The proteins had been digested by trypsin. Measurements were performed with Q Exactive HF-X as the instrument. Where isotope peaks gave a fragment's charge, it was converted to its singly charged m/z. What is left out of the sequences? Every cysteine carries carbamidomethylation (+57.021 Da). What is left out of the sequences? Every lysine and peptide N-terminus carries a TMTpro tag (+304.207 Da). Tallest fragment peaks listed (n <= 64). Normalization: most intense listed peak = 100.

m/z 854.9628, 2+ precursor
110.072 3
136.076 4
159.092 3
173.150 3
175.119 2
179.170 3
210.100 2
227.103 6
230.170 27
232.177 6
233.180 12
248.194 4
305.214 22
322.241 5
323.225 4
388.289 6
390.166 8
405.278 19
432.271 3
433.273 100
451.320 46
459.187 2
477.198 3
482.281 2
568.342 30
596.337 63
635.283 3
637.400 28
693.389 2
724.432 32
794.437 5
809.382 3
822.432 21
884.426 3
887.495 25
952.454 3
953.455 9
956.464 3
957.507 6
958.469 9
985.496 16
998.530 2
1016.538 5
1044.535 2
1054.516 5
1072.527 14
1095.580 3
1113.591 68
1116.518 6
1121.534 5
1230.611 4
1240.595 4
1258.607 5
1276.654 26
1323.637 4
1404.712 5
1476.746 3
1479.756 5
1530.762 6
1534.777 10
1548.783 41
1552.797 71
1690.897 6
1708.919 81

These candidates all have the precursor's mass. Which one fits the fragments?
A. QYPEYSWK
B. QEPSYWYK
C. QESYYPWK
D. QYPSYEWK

Answer: A

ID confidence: 99%
Identified fragments: y1 = 451.320; y2 = 637.400; y3 = 724.432; y4 = 887.495; y5 = 1016.538; y6 = 1113.591; y7 = 1276.654; b1 = 433.273; b2 = 596.337; b3 = 693.389; b4 = 822.432; b5 = 985.496; b6 = 1072.527; b7 = 1258.607; y5-H2O = 998.530; y6-H2O = 1095.580; b6-H2O = 1054.516; b7-H2O = 1240.595; a1 = 405.278; a2 = 568.342; a4 = 794.437; a6 = 1044.535; a7 = 1230.611; prec = 1708.919; internal PE = 227.103; internal YPE = 390.166; internal PEYS = 477.198; Imm-Y = 136.076; Imm-W = 159.092; tag ion = 305.214